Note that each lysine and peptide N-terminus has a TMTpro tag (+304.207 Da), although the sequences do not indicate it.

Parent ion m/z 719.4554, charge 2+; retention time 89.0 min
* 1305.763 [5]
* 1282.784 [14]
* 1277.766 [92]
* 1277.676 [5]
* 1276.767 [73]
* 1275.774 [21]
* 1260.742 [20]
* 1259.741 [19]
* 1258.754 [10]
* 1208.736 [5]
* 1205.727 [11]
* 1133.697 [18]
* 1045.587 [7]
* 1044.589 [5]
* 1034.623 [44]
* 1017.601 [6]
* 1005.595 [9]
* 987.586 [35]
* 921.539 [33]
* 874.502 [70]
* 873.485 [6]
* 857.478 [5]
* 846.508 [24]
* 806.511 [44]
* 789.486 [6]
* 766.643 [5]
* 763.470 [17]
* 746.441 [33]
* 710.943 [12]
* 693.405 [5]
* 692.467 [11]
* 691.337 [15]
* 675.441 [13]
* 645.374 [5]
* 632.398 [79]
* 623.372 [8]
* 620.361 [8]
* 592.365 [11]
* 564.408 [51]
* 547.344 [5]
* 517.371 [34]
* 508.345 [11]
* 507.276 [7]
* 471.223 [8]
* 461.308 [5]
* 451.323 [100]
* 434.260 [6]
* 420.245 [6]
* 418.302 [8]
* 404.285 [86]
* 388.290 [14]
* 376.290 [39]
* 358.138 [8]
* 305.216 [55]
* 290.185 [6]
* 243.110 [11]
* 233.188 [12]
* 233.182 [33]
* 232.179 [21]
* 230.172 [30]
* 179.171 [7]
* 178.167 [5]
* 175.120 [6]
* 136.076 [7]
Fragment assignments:
451.323 → y1
404.285 → b1
632.398 → b3
874.502 → b5
305.216 → intact tag
564.408 → y2
806.511 → y4
1034.623 → y6
376.290 → a1
987.586 → b6
517.371 → b2
921.539 → y5
746.441 → b4
846.508 → a5
675.441 → y3-NH3
710.943 → prec-NH3(2+)
692.467 → y3
243.110 → internal NQ
471.223 → internal LDNQ
358.138 → internal DNQ
789.486 → y4-NH3
1017.601 → y6-NH3
857.478 → b5-NH3
Candidate peptides:
1. VLDNQIK, 99%
Molecular formula: C52[13C]14H114N12[15N]4O18
Calculated mass: 1436.8848 Da
Explained intensity: 58%
Backbone bonds with an ion: 6 of 6
Taxon: Mus musculus
Neutral mass: 1436.896 Da

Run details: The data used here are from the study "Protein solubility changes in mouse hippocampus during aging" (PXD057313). In terms of species, the sample is from Mus musculus. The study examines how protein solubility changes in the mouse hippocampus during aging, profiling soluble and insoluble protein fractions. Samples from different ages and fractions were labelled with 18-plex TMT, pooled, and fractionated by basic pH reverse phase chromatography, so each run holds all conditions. The sample: run type: fraction series; material: hippocampus; fraction: 1. Proteins were subjected to digestion with trypsin. Fragmentation: HCD; instrument: Orbitrap Exploris 480.